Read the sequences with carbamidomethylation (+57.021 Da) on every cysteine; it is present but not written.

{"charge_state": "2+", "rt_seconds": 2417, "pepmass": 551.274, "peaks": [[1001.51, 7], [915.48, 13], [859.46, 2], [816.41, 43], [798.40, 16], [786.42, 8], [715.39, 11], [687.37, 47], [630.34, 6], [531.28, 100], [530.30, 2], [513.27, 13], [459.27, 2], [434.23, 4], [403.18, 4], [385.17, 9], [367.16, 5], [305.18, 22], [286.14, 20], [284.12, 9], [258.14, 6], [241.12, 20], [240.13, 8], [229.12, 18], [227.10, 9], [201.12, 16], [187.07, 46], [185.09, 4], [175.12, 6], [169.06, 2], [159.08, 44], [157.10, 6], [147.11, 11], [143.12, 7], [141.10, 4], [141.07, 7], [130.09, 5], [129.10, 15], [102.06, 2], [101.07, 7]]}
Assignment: DAVEGVPEGTK [0.99]
Molecular formula: C46H76N12O19
Intensity explained: 82%
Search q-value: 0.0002
From protein: Antifreeze protein (D9Q98_007846, A0A9D4THN4)
Organism: Chlorella vulgaris
Measured neutral mass: 1100.533 Da
Stretches of unproven order: D1-A2, G9-T10
Peak annotations: 102.06 immonium E, 129.10 y1-H2O, 130.09 y1-NH3, 147.11 y1, 157.10 GV internal, 159.08 a2, 169.06 b2-H2O, 187.07 b2, 201.12 VE-CO internal, 227.10 PE internal, 229.12 VE internal, 258.14 a3, 284.12 PEG internal, 286.14 b3, 305.18 y3, 385.17 PEGT internal, 434.23 y4, 513.27 y5-H2O, 531.28 y5, 630.34 y6, 687.37 y7, 798.40 y8-H2O, 816.41 y8, 915.48 y9

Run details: Sample: Chlorella vulgaris. The sample: material: whole cells; treatment: spark discharge; extract: pellet; time: directly processed. Proteins were digested with trypsin. Fragment spectra were generated by HCD and measured on Q Exactive.